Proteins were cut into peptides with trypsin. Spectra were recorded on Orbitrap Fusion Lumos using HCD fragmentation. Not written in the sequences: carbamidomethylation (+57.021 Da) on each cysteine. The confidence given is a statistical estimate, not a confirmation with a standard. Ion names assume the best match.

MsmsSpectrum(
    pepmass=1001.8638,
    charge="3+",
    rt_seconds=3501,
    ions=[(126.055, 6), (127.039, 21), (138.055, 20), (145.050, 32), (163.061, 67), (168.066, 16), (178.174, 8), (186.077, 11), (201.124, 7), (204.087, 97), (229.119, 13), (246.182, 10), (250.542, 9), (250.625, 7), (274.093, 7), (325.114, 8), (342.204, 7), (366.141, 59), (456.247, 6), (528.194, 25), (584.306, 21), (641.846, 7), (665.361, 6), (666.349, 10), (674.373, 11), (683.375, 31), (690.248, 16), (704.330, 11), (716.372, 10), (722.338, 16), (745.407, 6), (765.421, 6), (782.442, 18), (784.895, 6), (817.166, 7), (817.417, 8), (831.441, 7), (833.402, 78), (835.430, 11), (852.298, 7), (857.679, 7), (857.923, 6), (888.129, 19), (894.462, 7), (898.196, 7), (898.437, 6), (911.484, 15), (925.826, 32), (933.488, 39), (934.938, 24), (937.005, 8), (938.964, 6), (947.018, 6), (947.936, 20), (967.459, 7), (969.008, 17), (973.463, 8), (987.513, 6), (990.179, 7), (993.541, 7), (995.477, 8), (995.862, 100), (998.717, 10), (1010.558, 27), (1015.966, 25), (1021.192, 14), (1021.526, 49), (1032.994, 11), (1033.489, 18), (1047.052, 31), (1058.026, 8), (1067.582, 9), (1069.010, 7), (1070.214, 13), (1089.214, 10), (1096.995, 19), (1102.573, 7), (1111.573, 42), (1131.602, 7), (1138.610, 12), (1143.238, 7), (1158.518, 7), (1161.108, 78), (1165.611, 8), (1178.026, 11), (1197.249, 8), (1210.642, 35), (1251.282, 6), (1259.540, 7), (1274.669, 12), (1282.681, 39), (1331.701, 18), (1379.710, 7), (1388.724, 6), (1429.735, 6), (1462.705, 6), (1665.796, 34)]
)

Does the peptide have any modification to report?
Modifications to report: none.

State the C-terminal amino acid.
K = lysine.

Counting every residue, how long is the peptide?
Length: 29 residues.

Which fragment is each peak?
201.124 is a(2), 229.119 is b(2), 246.182 is y(2), 342.204 is b(3), 456.247 is b(4), 584.306 is b(5), 665.361 is b(6)-H2O, 666.349 is b(6)-NH3, 674.373 is y(6), 683.375 is b(6), 716.372 is y(14)++, 745.407 is y(7), 765.421 is b(7)-NH3, 782.442 is b(7), 784.895 is y(15)++, 835.430 is y(16)++, 888.129 is y(26)+++, 894.462 is b(8)-NH3, 911.484 is b(8), 925.826 is y(27)+++, 933.488 is y(18)++, 937.005 is b(18)++, 969.008 is y(19)++, 993.541 is b(9)-NH3, 995.862 is parent-H2O+++, 1010.558 is b(9), 1047.052 is y(21)++, 1067.582 is b(10), 1102.573 is y(22)-H2O++, 1111.573 is y(22)++, 1131.602 is y(11), 1138.610 is b(11), 1161.108 is y(23)++, 1165.611 is b(23)++, 1210.642 is y(24)++, 1274.669 is y(25)++, 1331.701 is y(26)++, 1379.710 is b(27)++

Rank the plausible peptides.
EVINQVVEVGAPVTHKGDESGLAPTTEVK
How sure: 98%